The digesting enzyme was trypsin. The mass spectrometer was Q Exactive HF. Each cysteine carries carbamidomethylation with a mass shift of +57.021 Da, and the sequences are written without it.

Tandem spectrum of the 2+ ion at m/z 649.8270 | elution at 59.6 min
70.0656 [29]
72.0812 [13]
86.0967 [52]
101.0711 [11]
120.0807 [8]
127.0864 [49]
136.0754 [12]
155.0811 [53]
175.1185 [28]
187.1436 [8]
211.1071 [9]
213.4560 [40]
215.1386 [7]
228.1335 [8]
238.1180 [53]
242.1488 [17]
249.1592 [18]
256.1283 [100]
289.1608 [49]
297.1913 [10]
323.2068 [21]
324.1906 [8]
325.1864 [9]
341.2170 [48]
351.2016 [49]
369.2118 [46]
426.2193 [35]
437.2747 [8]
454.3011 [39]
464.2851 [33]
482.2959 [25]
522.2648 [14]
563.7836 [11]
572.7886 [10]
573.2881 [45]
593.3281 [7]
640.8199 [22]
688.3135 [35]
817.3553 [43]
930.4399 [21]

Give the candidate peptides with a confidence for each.
GPTLLEDFHNR
Est. probability: 99%

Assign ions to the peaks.
175.1185: y1 +R
289.1608: y2 +N
426.2193: y3 +H
573.2881: y4 +F
688.3135: y5 +D
817.3553: y6 +E
930.4399: y7 +L
522.2648: y8 2+ +L
572.7886: y9 2+ +T
155.0811: b2 +GP
256.1283: b3 +T
369.2118: b4 +L
482.2959: b5 +L
563.7836: y9-H2O 2+
238.1180: b3-H2O
351.2016: b4-H2O
464.2851: b5-H2O
593.3281: b6-H2O
127.0864: a2
228.1335: a3
341.2170: a4
454.3011: a5
640.8199: precursor-H2O 2+
187.1436: int(TL-CO)
215.1386: int(TL)
70.0656: imm P
86.0967: imm L/I
120.0807: imm F

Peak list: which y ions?
y1, y2, y3, y4, y5, y6, y7, y8 and y9.

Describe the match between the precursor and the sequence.
That is an error of -1.6 ppm, since the calculated m/z is 649.8280.

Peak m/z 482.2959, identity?
Peak m/z 482.2959 -> b5: the first 5 residues (GPTLL), charge 1+.

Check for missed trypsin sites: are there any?
Zero.